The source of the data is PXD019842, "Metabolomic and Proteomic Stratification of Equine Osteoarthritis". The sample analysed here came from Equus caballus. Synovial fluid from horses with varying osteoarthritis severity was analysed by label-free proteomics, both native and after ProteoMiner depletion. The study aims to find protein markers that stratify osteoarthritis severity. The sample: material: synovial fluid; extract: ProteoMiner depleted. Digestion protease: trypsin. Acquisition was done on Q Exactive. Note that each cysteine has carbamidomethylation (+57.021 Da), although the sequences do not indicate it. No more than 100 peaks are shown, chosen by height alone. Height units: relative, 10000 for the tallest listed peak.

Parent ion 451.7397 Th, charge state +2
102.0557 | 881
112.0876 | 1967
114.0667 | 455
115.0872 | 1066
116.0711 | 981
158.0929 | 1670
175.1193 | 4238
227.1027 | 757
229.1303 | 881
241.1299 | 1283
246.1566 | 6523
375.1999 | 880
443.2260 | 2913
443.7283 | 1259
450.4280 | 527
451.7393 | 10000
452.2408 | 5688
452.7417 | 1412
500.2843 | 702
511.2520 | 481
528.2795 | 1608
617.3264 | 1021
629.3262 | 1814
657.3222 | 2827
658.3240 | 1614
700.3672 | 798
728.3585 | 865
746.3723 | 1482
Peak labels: {"175.1193": "y1 +R", "246.1566": "y2 +A", "375.1999": "y3 +E", "617.3264": "y5 +LE", "746.3723": "y6 +E", "528.2795": "b4", "657.3222": "b5 +E", "728.3585": "b6 +A", "158.0929": "y1-NH3", "229.1303": "y2-NH3", "511.2520": "b4-NH3", "500.2843": "a4", "629.3262": "a5", "700.3672": "a6", "443.2260": "prec-NH3++", "451.7393": "prec++", "102.0557": "imm. E", "112.0876": "imm. R-NH3", "443.7283": "prec-NH3++ 13C", "452.2408": "prec++ 13C", "452.7417": "prec++ 13C2", "658.3240": "b5 13C"}
Peptide: RELEEAR [0.99]
Formula: C36H63N13O14
Monoisotopic mass: 901.4617 Da
Backbone bonds with an ion: 5 of 6
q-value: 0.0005
Measured neutral mass: 901.465 Da
Peptide ends: one end was not made by the enzyme
Order not fixed by the main ion series: L3-E4